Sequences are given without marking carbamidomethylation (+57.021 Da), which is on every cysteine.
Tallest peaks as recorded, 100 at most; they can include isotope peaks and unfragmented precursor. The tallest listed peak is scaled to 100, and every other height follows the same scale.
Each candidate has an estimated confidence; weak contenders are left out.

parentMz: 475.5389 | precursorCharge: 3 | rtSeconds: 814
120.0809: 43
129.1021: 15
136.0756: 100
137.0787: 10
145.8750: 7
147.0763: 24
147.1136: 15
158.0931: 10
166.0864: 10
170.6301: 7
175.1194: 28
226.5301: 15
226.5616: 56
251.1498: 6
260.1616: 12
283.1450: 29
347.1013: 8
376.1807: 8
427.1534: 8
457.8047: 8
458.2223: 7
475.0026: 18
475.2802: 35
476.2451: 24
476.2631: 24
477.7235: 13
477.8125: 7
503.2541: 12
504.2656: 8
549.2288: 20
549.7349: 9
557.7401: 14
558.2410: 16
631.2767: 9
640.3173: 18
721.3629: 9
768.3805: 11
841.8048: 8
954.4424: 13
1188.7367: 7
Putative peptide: YFCGEQHEAQR
How sure: 99%
Matched intensity: 53%
Backbone bonds with an ion: 7 of 10
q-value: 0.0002
Order not fixed by the main ion series: G4-E5, E8-Q10
Peak identities:
Imm-F	120.0809
Imm-Y	136.0756
Imm-Y+i	137.0787
y1-NH3	158.0931
y1	175.1194
a2	283.1450
internal CGE	347.1013
y6-NH3^2	376.1807
y8^2	477.7235
y4	503.2541
y9-NH3^2	549.2288
y9-NH3^2+i	549.7349
y9^2	557.7401
y9^2+i	558.2410
y10^2	631.2767
y5	640.3173
y6	768.3805
y8	954.4424

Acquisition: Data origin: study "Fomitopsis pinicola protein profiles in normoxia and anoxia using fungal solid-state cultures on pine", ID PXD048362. The sample originates from Fomitopsis pinicola. Proteolysis was carried out with trypsin. Instrument = Orbitrap Exploris 480.